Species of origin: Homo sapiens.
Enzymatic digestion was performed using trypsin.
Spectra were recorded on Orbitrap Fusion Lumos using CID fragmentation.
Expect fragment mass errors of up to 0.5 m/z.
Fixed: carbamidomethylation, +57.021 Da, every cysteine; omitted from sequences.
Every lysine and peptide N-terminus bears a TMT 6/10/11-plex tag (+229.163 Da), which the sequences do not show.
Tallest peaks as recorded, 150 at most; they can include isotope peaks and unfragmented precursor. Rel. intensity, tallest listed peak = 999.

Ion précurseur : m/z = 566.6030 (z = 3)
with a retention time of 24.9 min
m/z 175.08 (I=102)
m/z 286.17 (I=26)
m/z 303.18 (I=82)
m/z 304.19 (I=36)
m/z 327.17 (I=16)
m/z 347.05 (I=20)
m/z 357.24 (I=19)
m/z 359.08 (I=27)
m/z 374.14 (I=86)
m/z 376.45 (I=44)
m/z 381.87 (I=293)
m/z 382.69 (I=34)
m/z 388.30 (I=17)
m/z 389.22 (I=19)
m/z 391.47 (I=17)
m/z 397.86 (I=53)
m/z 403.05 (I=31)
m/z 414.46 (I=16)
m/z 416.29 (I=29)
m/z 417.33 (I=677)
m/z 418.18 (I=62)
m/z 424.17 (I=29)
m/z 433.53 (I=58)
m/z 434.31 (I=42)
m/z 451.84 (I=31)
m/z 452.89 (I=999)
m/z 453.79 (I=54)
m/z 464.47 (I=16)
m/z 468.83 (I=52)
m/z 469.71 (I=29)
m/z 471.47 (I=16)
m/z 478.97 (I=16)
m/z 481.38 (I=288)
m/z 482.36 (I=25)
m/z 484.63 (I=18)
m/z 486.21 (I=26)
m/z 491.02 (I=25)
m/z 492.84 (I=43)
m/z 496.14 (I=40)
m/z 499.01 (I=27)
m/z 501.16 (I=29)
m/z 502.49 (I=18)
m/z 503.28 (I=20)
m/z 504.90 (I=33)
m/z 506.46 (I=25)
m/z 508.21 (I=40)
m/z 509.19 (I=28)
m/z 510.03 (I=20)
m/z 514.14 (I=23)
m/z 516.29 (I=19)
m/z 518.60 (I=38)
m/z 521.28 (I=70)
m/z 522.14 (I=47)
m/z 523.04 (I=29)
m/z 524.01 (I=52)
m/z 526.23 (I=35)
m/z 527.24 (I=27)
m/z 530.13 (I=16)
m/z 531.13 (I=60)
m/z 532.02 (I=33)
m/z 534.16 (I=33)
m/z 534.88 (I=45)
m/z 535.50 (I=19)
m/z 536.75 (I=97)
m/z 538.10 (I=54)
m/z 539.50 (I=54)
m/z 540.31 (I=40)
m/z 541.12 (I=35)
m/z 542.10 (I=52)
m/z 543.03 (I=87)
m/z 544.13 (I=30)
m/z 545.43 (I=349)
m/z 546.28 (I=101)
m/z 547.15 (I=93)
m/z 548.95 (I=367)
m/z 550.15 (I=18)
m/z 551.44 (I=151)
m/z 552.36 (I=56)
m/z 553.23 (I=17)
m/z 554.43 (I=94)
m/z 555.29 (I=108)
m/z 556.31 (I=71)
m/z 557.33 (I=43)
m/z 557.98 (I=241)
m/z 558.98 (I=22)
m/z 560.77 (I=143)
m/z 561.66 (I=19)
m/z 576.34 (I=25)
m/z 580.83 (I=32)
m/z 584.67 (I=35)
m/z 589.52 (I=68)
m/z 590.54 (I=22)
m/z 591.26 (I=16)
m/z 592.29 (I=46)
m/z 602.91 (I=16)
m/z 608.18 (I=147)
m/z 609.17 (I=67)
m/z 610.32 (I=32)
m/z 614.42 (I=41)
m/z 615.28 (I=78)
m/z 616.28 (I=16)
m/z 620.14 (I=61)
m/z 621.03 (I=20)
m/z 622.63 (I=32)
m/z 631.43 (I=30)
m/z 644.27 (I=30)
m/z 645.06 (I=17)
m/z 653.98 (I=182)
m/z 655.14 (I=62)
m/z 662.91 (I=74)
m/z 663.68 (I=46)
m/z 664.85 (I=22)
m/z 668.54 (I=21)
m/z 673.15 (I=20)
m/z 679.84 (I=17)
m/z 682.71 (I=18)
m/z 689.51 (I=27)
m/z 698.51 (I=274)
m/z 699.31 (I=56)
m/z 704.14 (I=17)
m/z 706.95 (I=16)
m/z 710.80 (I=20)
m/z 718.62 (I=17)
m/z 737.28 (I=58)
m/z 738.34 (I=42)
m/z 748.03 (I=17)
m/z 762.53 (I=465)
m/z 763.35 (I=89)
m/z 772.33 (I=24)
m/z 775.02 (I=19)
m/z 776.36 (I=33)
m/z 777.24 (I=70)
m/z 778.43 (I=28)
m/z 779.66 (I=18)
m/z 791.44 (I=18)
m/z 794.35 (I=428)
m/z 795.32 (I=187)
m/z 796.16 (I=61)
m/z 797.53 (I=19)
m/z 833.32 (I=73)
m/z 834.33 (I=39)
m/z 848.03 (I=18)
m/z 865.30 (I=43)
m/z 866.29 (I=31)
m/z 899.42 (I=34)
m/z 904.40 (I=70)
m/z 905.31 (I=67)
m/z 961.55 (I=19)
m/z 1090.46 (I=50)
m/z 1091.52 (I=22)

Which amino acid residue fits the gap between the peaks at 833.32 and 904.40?
Gap: 71.08 | Match: alanine (A) | Residue mass: 71.04

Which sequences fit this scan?
EGGAAM(+15.99)AAGESM(+15.99)AQR
Probability correct: 99%
Other candidates: -

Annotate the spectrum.
* 452.89 = b8^2
* 417.33 = b7^2
* 762.53 = b14^2
* 794.35 = y7
* 545.43 = b10^2
* 381.87 = b6^2
* 481.38 = b9^2
* 698.51 = b13^2
* 795.32 = y7 isotope
* 653.98 = b12-H2O^2
* 608.18 = y5
* 560.77 = precursor-H2O^3
* 175.08 = y1
* 536.75 = b10-H2O^2
* 374.14 = y3
* 303.18 = y2
* 615.28 = b5
* 833.32 = b7
* 521.28 = y4
* 904.40 = b8
* 609.17 = y5 isotope
* 737.28 = y6
* 1090.46 = b10
* 865.30 = y8
* 834.33 = b7 isotope
* 526.23 = b4-H2O
* 416.29 = b2
* 1091.52 = b10 isotope
* 616.28 = b5 isotope

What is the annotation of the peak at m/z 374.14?
m/z 374.14 is due to y3, that is, the last 3 residues (AQR), charge 1+.

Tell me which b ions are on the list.
b2, b5, b6, b7, b8, b9, b10, b13 and b14.